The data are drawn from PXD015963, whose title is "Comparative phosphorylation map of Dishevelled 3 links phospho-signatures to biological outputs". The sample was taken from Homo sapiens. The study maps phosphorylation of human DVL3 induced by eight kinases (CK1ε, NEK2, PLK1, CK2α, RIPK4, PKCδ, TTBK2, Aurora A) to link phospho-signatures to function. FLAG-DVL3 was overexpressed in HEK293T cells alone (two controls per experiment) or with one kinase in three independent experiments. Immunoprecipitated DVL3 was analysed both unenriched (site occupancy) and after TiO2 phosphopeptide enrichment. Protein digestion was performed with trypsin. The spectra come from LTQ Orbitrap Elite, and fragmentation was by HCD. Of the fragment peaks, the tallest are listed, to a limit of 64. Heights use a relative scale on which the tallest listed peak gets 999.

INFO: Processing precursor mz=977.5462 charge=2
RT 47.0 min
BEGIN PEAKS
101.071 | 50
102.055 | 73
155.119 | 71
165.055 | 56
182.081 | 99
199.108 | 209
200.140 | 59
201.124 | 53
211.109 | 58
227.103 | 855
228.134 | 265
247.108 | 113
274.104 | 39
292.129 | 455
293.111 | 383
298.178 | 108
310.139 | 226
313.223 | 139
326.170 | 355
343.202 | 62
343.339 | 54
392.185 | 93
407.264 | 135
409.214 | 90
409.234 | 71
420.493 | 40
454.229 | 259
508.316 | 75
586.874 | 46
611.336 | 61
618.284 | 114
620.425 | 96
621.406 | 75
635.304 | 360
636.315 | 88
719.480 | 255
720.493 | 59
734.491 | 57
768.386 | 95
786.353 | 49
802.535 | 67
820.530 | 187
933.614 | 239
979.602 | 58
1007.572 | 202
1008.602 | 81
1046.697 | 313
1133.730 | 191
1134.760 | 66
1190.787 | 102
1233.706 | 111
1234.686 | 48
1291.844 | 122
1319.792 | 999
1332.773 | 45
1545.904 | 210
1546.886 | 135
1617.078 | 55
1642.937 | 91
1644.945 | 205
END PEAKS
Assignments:
182.081: y1+
310.139: y2+
635.304: y5+
313.223: b3+
719.480: b7+
820.530: b8+
933.614: b9+
1046.697: b10+
1133.730: b11+
1319.792: b13+
1545.904: b15+
1644.945: b16+
292.129: y2-H2O+
293.111: y2-NH3+
392.185: y3-NH3+
618.284: y5-NH3+
586.874: b12-H2O++
199.108: EP-CO internal
200.140: VQ-CO internal
201.124: VT internal
227.103: EP internal
228.134: VQ internal
274.104: SGE internal
326.170: PEV internal
407.264: PPLV internal
454.229: PEVQ internal
508.316: PPLVT internal
101.071: immonium Q
102.055: immonium E
Best candidate: KLAPPLVTLLSGEPEVQY (99%)
Calculated mass: 1953.0823 Da; Precursor error: -2.3 ppm; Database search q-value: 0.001; Residues whose order the peaks leave open: K1-A3, P4-V7, G12-E13, P14-E15